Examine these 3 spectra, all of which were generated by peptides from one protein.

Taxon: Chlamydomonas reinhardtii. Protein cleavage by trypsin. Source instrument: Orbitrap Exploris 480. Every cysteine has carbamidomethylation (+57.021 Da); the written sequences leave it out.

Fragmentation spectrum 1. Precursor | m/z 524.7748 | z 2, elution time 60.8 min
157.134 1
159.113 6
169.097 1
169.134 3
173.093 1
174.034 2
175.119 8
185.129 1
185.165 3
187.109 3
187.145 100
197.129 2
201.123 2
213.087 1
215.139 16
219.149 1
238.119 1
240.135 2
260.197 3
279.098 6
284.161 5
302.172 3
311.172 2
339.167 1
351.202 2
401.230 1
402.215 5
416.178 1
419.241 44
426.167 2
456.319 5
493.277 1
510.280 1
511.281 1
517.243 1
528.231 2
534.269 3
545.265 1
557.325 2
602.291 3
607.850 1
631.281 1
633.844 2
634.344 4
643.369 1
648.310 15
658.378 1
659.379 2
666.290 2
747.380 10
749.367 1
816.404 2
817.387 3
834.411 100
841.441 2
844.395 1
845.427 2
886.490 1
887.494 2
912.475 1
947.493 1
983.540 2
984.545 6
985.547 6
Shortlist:
- TISVNDPFR (99%)
Fragment ions: 159.113 = SV-28 internal; 169.097 = SV-18 internal; 175.119 = y1; 187.109 = SV internal; 187.145 = a2; 197.129 = b2-18; 201.123 = IS internal; 213.087 = DP internal; 215.139 = b2; 284.161 = b3-18; 302.172 = b3; 401.230 = y3-18; 402.215 = y3-17; 416.178 = SVND internal; 419.241 = y3; 517.243 = y4-17; 534.269 = y4; 631.281 = y5-17; 648.310 = y5; 747.380 = y6; 816.404 = y7-18; 817.387 = y7-17; 834.411 = y7; 947.493 = y8

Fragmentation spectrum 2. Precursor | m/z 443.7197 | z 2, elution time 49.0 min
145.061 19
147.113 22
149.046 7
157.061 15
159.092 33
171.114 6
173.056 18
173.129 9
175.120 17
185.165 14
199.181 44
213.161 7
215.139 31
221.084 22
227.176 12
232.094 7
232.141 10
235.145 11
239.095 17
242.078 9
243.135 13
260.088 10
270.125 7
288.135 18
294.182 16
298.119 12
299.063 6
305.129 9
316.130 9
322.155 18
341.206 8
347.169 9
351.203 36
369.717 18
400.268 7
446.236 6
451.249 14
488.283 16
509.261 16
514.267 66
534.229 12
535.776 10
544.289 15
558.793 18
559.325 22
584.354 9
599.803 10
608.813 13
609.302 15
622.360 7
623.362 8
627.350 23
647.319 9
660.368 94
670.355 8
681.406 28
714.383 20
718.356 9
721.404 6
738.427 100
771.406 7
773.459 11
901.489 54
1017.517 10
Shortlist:
- DGSLYGFK (99%)
Fragment ions: 145.061 = a2; 147.113 = y1; 173.056 = b2; 232.094 = a3; 242.078 = b3-18; 260.088 = b3; 294.182 = y2; 351.203 = y3; 514.267 = y4; 627.350 = y5; 714.383 = y6; 771.406 = y7

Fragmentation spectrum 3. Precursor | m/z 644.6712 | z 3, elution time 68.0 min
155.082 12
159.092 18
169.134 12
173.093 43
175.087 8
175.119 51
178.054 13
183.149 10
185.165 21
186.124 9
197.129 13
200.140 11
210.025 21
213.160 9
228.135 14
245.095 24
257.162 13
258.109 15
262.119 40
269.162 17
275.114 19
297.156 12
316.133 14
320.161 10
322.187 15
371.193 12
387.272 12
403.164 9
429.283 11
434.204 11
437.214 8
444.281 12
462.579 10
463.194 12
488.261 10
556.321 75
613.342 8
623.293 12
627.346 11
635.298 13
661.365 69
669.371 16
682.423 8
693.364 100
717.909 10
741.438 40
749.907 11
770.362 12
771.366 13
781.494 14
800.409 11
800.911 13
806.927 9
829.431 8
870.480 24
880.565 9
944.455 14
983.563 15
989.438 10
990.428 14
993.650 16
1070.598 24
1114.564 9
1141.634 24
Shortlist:
- TAFNLPM(+15.99)ASLEGKPGVAGR (99%)
Fragment ions: 155.082 = b2-18; 173.093 = b2; 175.119 = y1; 228.135 = GVA internal; 316.133 = PM(+15.99)A internal; 320.161 = b3; 403.164 = PM(+15.99)AS internal; 434.204 = b4; 556.321 = y6; 661.365 = y14-64^2; 693.364 = y14^2; 717.909 = y15-64^2; 741.438 = y8; 749.907 = y15^2; 806.927 = y16^2; 870.480 = y9; 983.563 = y10; 1070.598 = y11; 1141.634 = y12
Further peaks fit a co-eluting peptide: TAGPATDGFGLDNVQGHFK, 3+, precursor 644.65. Ions: 488.261 = y4; 829.431 = y7; 944.455 = y8; 1114.564 = y10

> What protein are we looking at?
Cytochrome c biogenesis protein CCS1, chloroplastic (CCS1, Q8GTZ9).

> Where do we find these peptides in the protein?
DGSLYGFK (255-262), TISVNDPFR (365-373), TAFNLPMASLEGKPGVAGR (434-452).

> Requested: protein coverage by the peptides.
Together they cover 36 out of 613 residues (6%).